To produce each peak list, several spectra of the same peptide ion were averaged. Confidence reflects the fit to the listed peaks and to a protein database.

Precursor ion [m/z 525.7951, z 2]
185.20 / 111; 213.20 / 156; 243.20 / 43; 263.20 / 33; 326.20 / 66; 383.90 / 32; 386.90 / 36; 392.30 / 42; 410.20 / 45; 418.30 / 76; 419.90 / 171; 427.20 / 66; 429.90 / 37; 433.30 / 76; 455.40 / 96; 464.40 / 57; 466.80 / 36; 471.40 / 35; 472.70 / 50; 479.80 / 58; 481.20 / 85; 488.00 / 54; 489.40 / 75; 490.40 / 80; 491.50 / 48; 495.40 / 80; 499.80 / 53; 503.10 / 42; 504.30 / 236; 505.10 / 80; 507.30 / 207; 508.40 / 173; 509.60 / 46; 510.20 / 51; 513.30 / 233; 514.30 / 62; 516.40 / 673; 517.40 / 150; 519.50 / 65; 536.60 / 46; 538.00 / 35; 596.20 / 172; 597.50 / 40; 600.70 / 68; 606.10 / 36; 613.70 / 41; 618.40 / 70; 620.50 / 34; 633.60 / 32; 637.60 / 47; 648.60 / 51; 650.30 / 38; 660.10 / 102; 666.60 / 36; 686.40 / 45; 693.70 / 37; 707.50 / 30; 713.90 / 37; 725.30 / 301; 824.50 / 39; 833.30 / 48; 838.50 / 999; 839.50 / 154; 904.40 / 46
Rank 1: LVIEYSQAK (99%)
Mods: none
Molecular formula: C48H79N11O15
Matched intensity: 48%
Organism: Schizosaccharomyces pombe
Assignments:
a2: 185.20
b2: 213.20
b3: 326.20
y7 2+: 419.90
y4: 433.30
b4: 455.40
p-H2O 2+: 516.40
y5: 596.20
b5: 618.40
y6: 725.30
y7: 838.50
y7 13C: 839.50
b8: 904.40

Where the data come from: Sample organism: Schizosaccharomyces pombe. Fragmentation type: CID. Fragments were measured at unit resolution, so match them within 0.5 m/z.